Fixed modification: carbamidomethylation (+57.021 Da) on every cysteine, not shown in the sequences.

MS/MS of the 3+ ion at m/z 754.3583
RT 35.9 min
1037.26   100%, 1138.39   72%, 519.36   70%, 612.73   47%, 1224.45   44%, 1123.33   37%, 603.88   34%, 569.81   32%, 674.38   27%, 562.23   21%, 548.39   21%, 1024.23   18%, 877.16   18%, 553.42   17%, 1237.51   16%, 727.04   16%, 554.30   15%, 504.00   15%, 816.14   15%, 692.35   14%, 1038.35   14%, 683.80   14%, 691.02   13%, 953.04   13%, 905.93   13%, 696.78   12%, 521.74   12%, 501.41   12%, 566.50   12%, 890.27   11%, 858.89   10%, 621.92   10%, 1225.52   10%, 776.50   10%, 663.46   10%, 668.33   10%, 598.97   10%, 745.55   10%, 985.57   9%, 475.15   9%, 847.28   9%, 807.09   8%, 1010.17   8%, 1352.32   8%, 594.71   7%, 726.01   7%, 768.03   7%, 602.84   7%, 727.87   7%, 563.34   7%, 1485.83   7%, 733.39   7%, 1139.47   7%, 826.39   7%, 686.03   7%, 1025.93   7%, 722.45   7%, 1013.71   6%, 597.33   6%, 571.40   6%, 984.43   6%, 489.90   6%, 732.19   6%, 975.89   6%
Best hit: AGKEGM[Oxidation]SVTFVTPNEMDYLR (highly likely, 90%)
Modifications: oxidation on M6 | Theoretical neutral mass: 2260.0504 Da | Mass error: +1.2 ppm | Share of listed intensity explained: 55% | Backbone bonds with an ion: 6 of 19 | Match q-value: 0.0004 | Protein's organism: Trichococcus patagoniensis | Observed mass: 2260.053 Da | Order not shown by the fragments: A1-T9, P13-N14, E15-D17, Y18-R20
Fragment annotation:
1037.26   100% = y8, 1138.39   72% = y9, 519.36   70% = y8^2+, 612.73   47% = b12^2+, 1224.45   44% = b12, 1123.33   37% = b11, 603.88   34% = b12-H2O^2+, 569.81   32% = y9^2+, 674.38   27% = unknown, 562.23   21% = b11^2+, 548.39   21% = unknown, 1024.23   18% = b10, 877.16   18% = b9, 553.42   17% = unknown, 1237.51   16% = y10, 727.04   16% = unknown, 554.30   15% = unknown, 504.00   15% = unknown, 816.14   15% = unknown, 692.35   14% = unknown, 1038.35   14% = y8 isotope, 683.80   14% = y11-H2O^2+, 691.02   13% = unknown, 953.04   13% = unknown, 905.93   13% = b17^2+, 696.78   12% = unknown, 521.74   12% = unknown, 501.41   12% = unknown, 566.50   12% = unknown, 890.27   11% = unknown, 858.89   10% = unknown, 621.92   10% = unknown, 1225.52   10% = b12 isotope, 776.50   10% = unknown, 663.46   10% = unknown, 668.33   10% = unknown, 598.97   10% = unknown, 745.55   10% = unknown, 985.57   9% = unknown, 475.15   9% = unknown, 847.28   9% = unknown, 807.09   8% = unknown, 1010.17   8% = unknown, 1352.32   8% = unknown, 594.71   7% = unknown, 726.01   7% = unknown, 768.03   7% = unknown, 602.84   7% = unknown, 727.87   7% = unknown, 563.34   7% = unknown, 1485.83   7% = unknown, 733.39   7% = unknown, 1139.47   7% = y9 isotope, 826.39   7% = y6, 686.03   7% = unknown, 1025.93   7% = unknown, 722.45   7% = unknown, 1013.71   6% = unknown, 597.33   6% = unknown, 571.40   6% = unknown, 984.43   6% = unknown, 489.90   6% = unknown, 732.19   6% = unknown, 975.89   6% = unknown

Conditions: Sample organism: Trichococcus patagoniensis. Sample conditions: strain: DSM 18806T; material: cells; treatment: growth at 30 °C; extract: French press lysate, in-gel tryptic digest; fraction: gel slice b. Digestion: trypsin. MS instrument: LTQ Orbitrap | fragmentation: CID. Fragment tolerance: 0.5 m/z.